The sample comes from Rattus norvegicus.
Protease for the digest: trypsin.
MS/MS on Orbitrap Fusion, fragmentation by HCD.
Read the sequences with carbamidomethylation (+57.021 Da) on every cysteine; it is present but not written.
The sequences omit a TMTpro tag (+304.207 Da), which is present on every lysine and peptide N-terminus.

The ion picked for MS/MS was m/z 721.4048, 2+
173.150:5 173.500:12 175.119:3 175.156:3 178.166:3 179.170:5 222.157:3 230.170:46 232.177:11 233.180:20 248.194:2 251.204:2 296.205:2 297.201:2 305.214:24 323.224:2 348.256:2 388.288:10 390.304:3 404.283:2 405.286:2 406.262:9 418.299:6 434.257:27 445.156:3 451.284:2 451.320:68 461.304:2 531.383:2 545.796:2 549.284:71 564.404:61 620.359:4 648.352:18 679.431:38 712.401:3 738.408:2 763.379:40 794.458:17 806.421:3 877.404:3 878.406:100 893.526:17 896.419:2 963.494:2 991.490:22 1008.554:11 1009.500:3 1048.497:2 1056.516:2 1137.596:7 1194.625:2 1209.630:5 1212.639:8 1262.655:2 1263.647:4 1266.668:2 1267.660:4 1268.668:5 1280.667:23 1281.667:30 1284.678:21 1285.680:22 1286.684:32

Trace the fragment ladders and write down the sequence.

Given a precursor m/z of 721.4048 and a charge of 2+, the neutral mass equals 1440.795 Da.

Beginning at water plus a proton (19.018), read the y ions from the C-terminus:
y1 451.320: +432.302 = K(+304.21)
y2 564.404: +113.084 = L/I
y3 679.431: +115.027 = D
y4 794.458: +115.027 = D
y5 893.526: +99.068 = V
y6 1008.554: +115.028 = D
Difference between MH+ and the last y ion: 433.25 = E with the terminal +304.21

Reading the b ions from the N-terminus, with a proton (1.007) as the start:
b1 434.257: +433.250 = E with the terminal +304.21
b2 549.284: +115.027 = D
b3 648.352: +99.068 = V
b4 763.379: +115.027 = D
b5 878.406: +115.027 = D
b6 991.490: +113.084 = L/I
How far from the last b ion to MH+ minus water? 432.30 = K(+304.21)

The spectrum matches EDVDDIK, whose calculated mass is 1440.796 Da. These steps cannot tell L from I.

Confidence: firm
Ion assignments: 305.214: cleaved tag, 406.262: a1, 434.257: b1, 445.156: internal DVDD, 451.320: y1, 549.284: b2, 564.404: y2, 620.359: a3, 648.352: b3, 679.431: y3, 712.401: precursor-H2O^2, 763.379: b4, 794.458: y4, 878.406: b5, 893.526: y5, 963.494: a6, 991.490: b6, 1008.554: y6